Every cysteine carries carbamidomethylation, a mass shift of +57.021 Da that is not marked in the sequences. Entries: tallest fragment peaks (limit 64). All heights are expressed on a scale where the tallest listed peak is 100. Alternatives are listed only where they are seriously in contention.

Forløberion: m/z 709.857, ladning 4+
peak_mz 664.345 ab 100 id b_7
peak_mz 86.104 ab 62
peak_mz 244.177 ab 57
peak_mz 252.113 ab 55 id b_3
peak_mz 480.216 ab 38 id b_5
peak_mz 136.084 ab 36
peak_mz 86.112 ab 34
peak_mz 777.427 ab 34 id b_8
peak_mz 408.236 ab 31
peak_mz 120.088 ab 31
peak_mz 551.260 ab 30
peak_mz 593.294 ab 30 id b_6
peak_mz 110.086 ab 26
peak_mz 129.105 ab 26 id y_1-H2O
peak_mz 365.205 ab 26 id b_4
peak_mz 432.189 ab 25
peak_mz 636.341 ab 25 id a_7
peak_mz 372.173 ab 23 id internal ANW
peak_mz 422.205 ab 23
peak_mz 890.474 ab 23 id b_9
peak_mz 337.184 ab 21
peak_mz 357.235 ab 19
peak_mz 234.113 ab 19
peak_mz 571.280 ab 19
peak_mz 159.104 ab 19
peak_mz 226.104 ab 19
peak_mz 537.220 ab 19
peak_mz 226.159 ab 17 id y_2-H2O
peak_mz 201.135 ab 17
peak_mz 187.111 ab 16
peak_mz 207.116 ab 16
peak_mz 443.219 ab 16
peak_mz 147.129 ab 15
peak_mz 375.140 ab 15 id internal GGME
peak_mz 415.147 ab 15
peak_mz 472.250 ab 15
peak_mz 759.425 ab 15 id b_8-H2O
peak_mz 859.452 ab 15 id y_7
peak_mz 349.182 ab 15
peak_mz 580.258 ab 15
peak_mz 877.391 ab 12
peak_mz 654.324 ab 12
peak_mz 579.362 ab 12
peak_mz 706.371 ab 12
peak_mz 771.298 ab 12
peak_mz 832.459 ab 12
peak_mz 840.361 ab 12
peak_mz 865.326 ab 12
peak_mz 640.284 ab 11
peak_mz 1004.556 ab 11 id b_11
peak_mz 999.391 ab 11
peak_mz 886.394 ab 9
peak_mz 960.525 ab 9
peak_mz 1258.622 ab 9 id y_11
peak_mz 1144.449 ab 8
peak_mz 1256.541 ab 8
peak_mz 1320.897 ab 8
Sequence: GGHIDLAILGGMEVSQNGDLANWMIPK (prob. 90%)
PTMs: none
Formula: C124H198N34O38S2
Cleavages seen: 10 of 26
Protein match: Succinyl-CoA:3-ketoacid coenzyme A transferase subunit B (scoB, P56007)
Taxon: Helicobacter pylori
Precursor neutral mass: 2835.399 Da
Stretches of unproven order: G1-H3, M12-Q16, N17-L20, A21-K27

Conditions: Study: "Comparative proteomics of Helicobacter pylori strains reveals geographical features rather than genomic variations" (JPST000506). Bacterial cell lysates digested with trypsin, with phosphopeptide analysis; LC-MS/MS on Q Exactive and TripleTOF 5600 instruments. The sample: organism: Helicobacter pylori. The peptides come from proteins digested with trypsin.